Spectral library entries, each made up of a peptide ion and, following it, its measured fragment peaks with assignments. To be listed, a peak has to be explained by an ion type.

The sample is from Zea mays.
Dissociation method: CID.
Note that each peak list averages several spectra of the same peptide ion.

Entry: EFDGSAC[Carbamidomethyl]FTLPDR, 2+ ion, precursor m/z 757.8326
(249.117, 231)(a2) (387.193, 999)(y3) (500.277, 273)(y4) (589.212, 134)(b6-H2O) (601.328, 353)(y5)
(748.387, 525)(y6) (908.421, 313)(y7) (979.452, 236)(y8) (1015.362, 174)(b9) (1066.498, 258)(y9)
(1110.442, 133)(b10-H2O) (1123.512, 175)(y10) (1238.525, 220)(y11)
Confidence: near certain, 99%

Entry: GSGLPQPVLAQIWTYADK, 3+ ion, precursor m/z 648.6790
(422.228, 93)(PQPV internal) (496.231, 194)(y4) (540.270, 207)(b6) (597.278, 410)(y5) (702.872, 148)(y12++)
(703.371, 222)(y12++ iso1) (736.391, 140)(b8) (783.356, 999)(y6) (806.907, 163)(y14-NH3++) (815.421, 536)(y14++)
(849.473, 206)(b9) (896.440, 485)(y7) (920.513, 269)(b10) (1007.474, 58)(y8-NH3) (1024.486, 141)(y8)
(1048.563, 299)(b11) (1095.532, 166)(y9) (1208.626, 58)(y10)
Confidence: near certain, 99%